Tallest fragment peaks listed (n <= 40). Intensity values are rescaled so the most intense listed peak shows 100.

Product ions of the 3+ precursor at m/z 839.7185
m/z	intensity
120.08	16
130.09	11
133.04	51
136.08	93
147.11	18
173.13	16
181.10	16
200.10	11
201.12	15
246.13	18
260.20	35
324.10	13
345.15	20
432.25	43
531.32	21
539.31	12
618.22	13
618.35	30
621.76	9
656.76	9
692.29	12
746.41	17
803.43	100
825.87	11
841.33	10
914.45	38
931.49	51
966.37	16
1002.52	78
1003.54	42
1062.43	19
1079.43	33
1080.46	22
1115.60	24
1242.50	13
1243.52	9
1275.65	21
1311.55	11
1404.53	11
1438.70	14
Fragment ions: 147.11: y1 | 260.20: y2 | 432.25: y4 | 531.32: y5 | 618.35: y6 | 746.41: y7 | 803.43: y8 | 931.49: y9 | 1002.52: y10 | 1115.60: y11 | 1275.65: y12 | 1438.70: y13 | 201.12: b2 | 692.29: b6 | 966.37: b9 | 1079.43: b10 | 1242.50: b11 | 130.09: y1-NH3 | 914.45: y9-NH3 | 1062.43: b10-NH3 | 173.13: a2 | 200.10: int(AQ) | 324.10: int(YC(+57.02)) | 120.08: Imm-F | 133.04: Imm-C(cam) | 136.08: Imm-Y
Best match: VTDFDNGC(+57.02)GLYC(+57.02)LAQGQSVGDLK
ID confidence: near certain, 99%
Formula: C106H165N29O38S2 | Calculated monoisotopic mass: 2516.1312 Da | Precursor error: +1.0 ppm | Matched intensity: 79% | Source protein: DNA, SC011 (AO090011000266, Q2U0X3) | Residues: 115-137 | Precursor neutral mass: 2516.134 Da

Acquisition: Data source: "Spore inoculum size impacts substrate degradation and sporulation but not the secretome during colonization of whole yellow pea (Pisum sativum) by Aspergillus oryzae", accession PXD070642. The study's record names Lathyrus oleraceus and Aspergillus oryzae RIB40. Protease used: trypsin. Note that the instrument was Orbitrap Exploris 480.